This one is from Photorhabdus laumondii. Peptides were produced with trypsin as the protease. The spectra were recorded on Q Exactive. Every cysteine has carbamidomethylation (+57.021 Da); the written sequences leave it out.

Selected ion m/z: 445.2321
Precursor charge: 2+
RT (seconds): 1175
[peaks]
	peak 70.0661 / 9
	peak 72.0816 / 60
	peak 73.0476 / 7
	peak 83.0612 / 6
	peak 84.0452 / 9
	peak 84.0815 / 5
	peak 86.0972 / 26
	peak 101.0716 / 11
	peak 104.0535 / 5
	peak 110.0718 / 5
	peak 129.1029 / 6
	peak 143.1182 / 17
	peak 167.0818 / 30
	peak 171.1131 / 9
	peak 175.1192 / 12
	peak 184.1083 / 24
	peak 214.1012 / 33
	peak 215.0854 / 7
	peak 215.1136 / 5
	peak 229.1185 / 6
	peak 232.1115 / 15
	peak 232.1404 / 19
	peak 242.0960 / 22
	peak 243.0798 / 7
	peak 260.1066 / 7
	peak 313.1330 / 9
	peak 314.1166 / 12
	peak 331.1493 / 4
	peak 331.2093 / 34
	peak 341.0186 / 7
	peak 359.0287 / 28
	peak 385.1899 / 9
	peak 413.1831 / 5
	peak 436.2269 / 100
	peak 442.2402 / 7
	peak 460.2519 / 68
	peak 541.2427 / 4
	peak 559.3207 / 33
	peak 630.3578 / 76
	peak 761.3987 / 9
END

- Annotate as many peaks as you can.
  436.2269 is prec-18^2; 630.3578 is y6; 460.2519 is y4; 72.0816 is immonium V; 331.2093 is y3; 559.3207 is y5; 242.0960 is b2-18; 232.1404 is y2; 143.1182 is int AV-28; 232.1115 is a2; 175.1192 is y1; 314.1166 is b3-17; 101.0716 is a1; 313.1330 is b3-18; 761.3987 is y7; 171.1131 is int AV; 84.0452 is immonium E-18; 442.2402 is y4-18; 260.1066 is b2; 243.0798 is b2-17; 229.1185 is int VE; 215.1136 is y2-17; 413.1831 is b4-17; 104.0535 is immonium M; 541.2427 is b5-18

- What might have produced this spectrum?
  {"QMAVEVGR": "confident"}

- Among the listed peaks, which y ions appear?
  y1, y2, y3, y4, y5, y6 and y7.